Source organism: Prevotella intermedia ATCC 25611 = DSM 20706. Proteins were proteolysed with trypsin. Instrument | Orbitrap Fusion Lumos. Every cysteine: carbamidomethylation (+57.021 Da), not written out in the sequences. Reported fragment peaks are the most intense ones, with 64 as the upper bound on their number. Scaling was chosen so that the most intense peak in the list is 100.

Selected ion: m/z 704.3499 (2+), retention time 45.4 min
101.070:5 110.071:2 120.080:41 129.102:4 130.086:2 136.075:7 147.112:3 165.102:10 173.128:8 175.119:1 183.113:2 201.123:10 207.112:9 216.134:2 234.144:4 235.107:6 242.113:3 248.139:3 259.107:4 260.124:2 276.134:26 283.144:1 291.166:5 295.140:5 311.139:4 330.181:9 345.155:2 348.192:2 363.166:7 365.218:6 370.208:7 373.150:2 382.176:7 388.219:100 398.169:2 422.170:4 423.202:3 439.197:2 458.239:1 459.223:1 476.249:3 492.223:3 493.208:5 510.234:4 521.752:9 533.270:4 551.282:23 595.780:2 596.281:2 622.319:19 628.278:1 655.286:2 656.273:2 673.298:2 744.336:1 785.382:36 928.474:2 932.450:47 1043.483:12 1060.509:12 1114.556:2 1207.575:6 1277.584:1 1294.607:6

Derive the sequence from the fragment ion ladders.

Precursor at m/z 704.3499 and 2+, hence neutral mass 1406.685 Da.

Stepping through the y ions from the C-terminus, beginning from water plus a proton (19.018):
y1 147.112: +128.094 = K
y2 234.144: +87.032 = S
y3 291.166: +57.022 = G
y4 388.219: +97.053 = P
y5 551.282: +163.063 = Y
y6 622.319: +71.037 = A
y7 785.382: +163.063 = Y
y8 932.450: +147.068 = F
y9 1060.509: +128.059 = Q
y10 1207.575: +147.066 = F
y11 1294.607: +87.032 = S
Spacing between the final y ion and MH+: 113.09 = L/I

b series, N-terminal residue first, counted from a proton (1.007):
b2 201.123: +200.116 = tentatively L/I + S, or T + V, order unknown
b3 348.192: +147.069 = F
b4 476.249: +128.057 = Q

Sequence matched: LSFQFYAYPGSK (theoretical mass 1406.687 Da). Telling L from I takes more than these masses.

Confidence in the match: 99%
Peak assignments: 101.070 immonium Q, 120.080 immonium F, 129.102 y1-H2O+, 130.086 y1-NH3+, 136.075 immonium Y, 147.112 y1+, 173.128 a2+, 183.113 b2-H2O+, 201.123 b2+, 207.112 SF-CO internal, 216.134 y2-H2O+, 234.144 y2+, 235.107 SF internal, 242.113 PGS internal, 248.139 FQ-CO internal, 276.134 FQ internal, 283.144 FY-CO internal, 291.166 y3+, 311.139 FY internal, 330.181 b3-H2O+, 345.155 SFQ-H2O internal, 348.192 b3+, 363.166 SFQ internal, 370.208 y4-H2O+, 382.176 FYA internal, 388.219 y4+, 398.169 YAY internal, 423.202 FQF internal, 439.197 QFY internal, 458.239 b4-H2O+, 459.223 b4-NH3+, 476.249 b4+, 510.234 SFQF internal, 521.752 y9-H2O++, 533.270 y5-H2O+, 551.282 y5+, 595.780 y10-NH3++, 596.281 y10-NH3++ 13C, 622.319 y6+, 785.382 y7+, 932.450 y8+, 1043.483 y9-NH3+, 1060.509 y9+, 1207.575 y10+, 1277.584 y11-NH3+, 1294.607 y11+